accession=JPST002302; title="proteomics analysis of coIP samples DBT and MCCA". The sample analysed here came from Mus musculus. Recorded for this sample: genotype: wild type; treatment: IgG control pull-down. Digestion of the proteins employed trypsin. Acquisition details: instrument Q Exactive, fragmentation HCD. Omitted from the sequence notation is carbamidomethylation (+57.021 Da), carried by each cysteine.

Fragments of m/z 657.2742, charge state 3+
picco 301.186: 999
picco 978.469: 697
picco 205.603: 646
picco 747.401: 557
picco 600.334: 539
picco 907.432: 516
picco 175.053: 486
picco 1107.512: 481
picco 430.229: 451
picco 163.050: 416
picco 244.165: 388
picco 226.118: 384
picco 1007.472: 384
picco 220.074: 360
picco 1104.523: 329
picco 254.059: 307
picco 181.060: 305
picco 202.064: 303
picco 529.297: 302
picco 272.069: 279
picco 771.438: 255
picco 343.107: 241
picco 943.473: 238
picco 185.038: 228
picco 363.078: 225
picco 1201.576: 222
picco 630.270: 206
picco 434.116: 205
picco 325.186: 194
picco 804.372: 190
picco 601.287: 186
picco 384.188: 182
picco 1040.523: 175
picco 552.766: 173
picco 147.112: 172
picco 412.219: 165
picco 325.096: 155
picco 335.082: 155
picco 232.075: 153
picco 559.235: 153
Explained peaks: y1 +K at 147.112, y2 +P at 244.165, y3 +G at 301.186, y4 +E at 430.229, y5 +V at 529.297, y6 +A at 600.334, y7 +F at 747.401, y8 +C at 907.432, y9 +A at 978.469, y10 +E at 1107.512, y15++ at 804.372, b2 +(+42.01)-CC at 363.078, b3 +A at 434.116, y4-H2O at 412.219, a1 at 175.053, a2 at 335.082, int. CA at 232.075
Call: (+42.01)-CCAADDKEACFAVEGPK [highly likely, 90%]
Modified residues: acetylation on the N-terminus
Explained intensity: 51%
Bond coverage: 12 of 16
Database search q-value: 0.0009
Stretches of unproven order: C1-C2, A4-K7